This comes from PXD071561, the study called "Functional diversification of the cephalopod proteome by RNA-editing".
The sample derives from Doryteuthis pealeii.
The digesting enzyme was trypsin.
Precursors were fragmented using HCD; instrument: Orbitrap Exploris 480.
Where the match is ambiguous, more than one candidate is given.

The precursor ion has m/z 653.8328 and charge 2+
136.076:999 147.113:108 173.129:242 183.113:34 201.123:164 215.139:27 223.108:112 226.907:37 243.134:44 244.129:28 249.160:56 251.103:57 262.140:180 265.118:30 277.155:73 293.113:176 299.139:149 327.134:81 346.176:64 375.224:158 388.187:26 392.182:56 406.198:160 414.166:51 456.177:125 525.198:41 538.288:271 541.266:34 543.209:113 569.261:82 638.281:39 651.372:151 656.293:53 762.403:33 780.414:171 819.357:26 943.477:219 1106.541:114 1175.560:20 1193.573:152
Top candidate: ISYYEIYLDK
Certainty: near certain
Theoretical neutral mass: 1305.6493 Da; Bond coverage: 9 of 9; Observed mass: 1305.651 Da
Peak labels: 147.113 = y(1), 262.140 = y(2), 375.224 = y(3), 538.288 = y(4), 651.372 = y(5), 780.414 = y(6), 943.477 = y(7), 1106.541 = y(8), 1193.573 = y(9), 201.123 = b(2), 656.293 = b(5), 244.129 = y(2)-H2O, 762.403 = y(6)-H2O, 1175.560 = y(9)-H2O, 183.113 = b(2)-H2O, 346.176 = b(3)-H2O, 638.281 = b(5)-H2O, 173.129 = a(2), 215.139 = EI-CO internal, 223.108 = SY-CO internal, 243.134 = EI internal, 249.160 = IY-CO internal, 251.103 = SY internal, 265.118 = YE-CO internal, 277.155 = IY internal, 293.113 = YE internal, 299.139 = YY-CO internal, 327.134 = YY internal, 388.187 = YEI-H2O internal, 392.182 = YLD internal, 406.198 = YEI internal, 414.166 = SYY internal, 456.177 = YYE internal, 543.209 = SYYE internal, 569.261 = YYEI internal, 136.076 = imm. Y